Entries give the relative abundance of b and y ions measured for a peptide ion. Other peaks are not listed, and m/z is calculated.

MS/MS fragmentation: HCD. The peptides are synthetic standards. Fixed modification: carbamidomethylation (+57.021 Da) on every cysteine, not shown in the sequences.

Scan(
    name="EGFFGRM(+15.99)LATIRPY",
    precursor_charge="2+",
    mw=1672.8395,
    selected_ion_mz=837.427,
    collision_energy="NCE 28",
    mz_array=[182.081,279.134,334.140,435.235,548.319,563.771,649.367,694.331,698.364,720.404,746.890,772.906,833.488,980.523,1025.487,1126.535],
    intensity_array=[5.00,37.99,5.00,9.00,5.00,2.00,11.00,9.00,100.00,8.00,9.00,87.99,7.00,4.00,4.00,2.00],
    assignment=["y1","y2","b3","y3","y4","b10++","y5","b6","b12++","y6","b13++","y13++","y7","y8","b9","b10"]
)

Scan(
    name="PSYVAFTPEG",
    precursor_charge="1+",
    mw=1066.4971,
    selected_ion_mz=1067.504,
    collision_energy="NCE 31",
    mz_array=[185.092,302.135,348.155,447.224,518.261,665.329,766.377],
    intensity_array=[22.00,68.99,100.00,81.01,70.02,37.01,22.00],
    assignment=["b2","y3","b3","b4","b5","b6","b7"]
)

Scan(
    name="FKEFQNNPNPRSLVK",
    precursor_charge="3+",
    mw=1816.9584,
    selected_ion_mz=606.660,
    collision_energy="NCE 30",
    mz_array=[147.113,246.181,276.171,350.229,405.213,446.297,454.717,455.777,512.799,552.282,569.820,633.849,680.340,699.451,707.383,730.357,771.905,786.900,794.383,813.494,835.952,836.434,908.426,910.547,1024.590,1138.633],
    intensity_array=[21.00,9.00,25.00,2.00,16.00,2.00,1.00,15.00,5.00,7.00,10.00,13.00,3.00,15.00,41.99,4.00,100.00,14.00,2.00,3.00,8.00,18.01,5.00,20.00,4.00,4.00],
    assignment=["y1","y2","b2","y6++","b3","y4","b7++","y8++","y9++","b4","y10++","y11++","b5","y6","y12++","b12++","y13++","b13++","b6","y7","y14++","b14++","b7","y8","y9","y10"]
)

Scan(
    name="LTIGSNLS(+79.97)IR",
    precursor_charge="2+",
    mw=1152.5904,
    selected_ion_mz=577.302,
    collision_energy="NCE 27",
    mz_array=[175.119,215.139,288.203,385.184,385.245,455.201,470.237,472.277,520.760,682.328,769.360,826.382,939.466,1040.514],
    intensity_array=[17.00,73.00,16.00,4.00,4.00,14.00,39.99,4.00,12.00,7.00,16.00,100.00,60.01,15.00],
    assignment=["y1","b2","y2","y6++","b4","y3","y8++","b5","y9++","y5","y6","y7","y8","y9"]
)

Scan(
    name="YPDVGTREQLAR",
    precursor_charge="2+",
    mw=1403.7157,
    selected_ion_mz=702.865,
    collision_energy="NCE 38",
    mz_array=[175.119,246.156,261.123,359.240,376.150,386.725,437.249,465.759,475.219,487.299,515.294,572.807,616.341,621.333,789.389,873.490,918.432,930.512,1046.490,1159.574,1230.611],
    intensity_array=[33.01,3.00,4.00,3.00,11.00,1.00,1.00,5.00,1.00,8.00,100.00,11.00,7.00,13.00,2.00,3.00,2.00,1.00,2.00,2.00,5.00],
    assignment=["y1","y2","b2","y3","b3","y6++","y7++","y8++","b4","y4","y9++","y10++","y5","y11++","b7","y7","b8","y8","b9","b10","b11"]
)

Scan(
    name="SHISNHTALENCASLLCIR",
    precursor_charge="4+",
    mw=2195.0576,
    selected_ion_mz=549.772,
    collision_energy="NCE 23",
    mz_array=[175.119,225.098,281.163,288.203,337.705,338.182,338.662,364.181,381.221,389.186,402.195,424.704,448.234,455.539,479.218,481.246,508.228,545.767,561.318,602.789,674.402,682.804,718.323,761.434,761.839,818.381,832.471,848.401,961.485],
    intensity_array=[3.00,7.00,7.00,3.00,7.00,2.00,1.00,3.00,6.00,4.00,13.00,5.00,37.01,15.00,3.00,13.00,13.00,60.01,70.02,37.99,30.00,39.99,14.00,100.00,18.01,4.00,14.00,2.00,3.00],
    assignment=["y1","b2","y4++","y2","y5++","b3","b6++","b10+++","y6++","b7++","b11+++","b8++","y3","b12+++","b13+++","b9++","b14+++","b10++","y4","b11++","y5","b12++","b13++","y6","b14++","b15++","y7","b8","b9"]
)

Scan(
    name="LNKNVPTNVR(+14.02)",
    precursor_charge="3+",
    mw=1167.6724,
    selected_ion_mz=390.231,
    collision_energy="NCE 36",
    mz_array=[189.135,228.134,288.203,300.677,356.229,384.224,402.246,470.272,471.280,503.294,569.341,600.346,699.415,813.458],
    intensity_array=[47.00,7.00,14.00,11.00,4.00,3.00,37.01,31.01,3.00,71.00,2.00,100.00,13.00,18.01],
    assignment=["y1","b2","y2","y5++","b3","b7++","y3","b4","y8++","y4","b5","y5","y6","y7"]
)

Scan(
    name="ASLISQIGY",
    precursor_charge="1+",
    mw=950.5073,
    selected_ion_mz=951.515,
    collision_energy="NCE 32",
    mz_array=[182.081,239.103,272.160,352.187,385.245,472.277,480.245,600.335,713.419],
    intensity_array=[12.77,27.66,100.00,36.18,82.96,19.15,8.51,51.07,31.91],
    assignment=["y1","y2","b3","y3","b4","b5","y4","b6","b7"]
)

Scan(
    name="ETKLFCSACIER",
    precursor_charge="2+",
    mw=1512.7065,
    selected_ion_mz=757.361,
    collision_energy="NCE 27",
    mz_array=[175.119,231.098,304.162,359.193,417.246,472.277,577.276,578.268,619.345,642.315,648.313,692.839,735.345,779.376,895.376,937.445,1042.444,1155.529,1283.624,1339.602],
    intensity_array=[8.00,3.00,5.00,11.00,3.00,29.00,7.00,2.00,11.00,43.99,8.00,25.00,26.00,3.00,60.01,1.00,100.00,50.98,3.00,2.00],
    assignment=["y1","b2","y2","b3","y3","b4","y4","y9++","b5","y10++","y5","y11++","y6","b6","y7","b8","y8","y9","y10","b11"]
)

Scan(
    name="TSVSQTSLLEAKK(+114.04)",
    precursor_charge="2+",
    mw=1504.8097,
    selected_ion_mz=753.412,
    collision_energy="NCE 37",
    mz_array=[189.087,261.156,288.155,375.187,389.251,460.288,589.330,702.414,815.499,902.531,1003.578,1131.637,1218.669],
    intensity_array=[60.99,66.99,11.00,7.00,100.00,99.02,42.99,50.98,17.00,31.01,38.99,13.00,23.00],
    assignment=["b2","y1","b3","b4","y2","y3","y4","y5","y6","y7","y8","y9","y10"]
)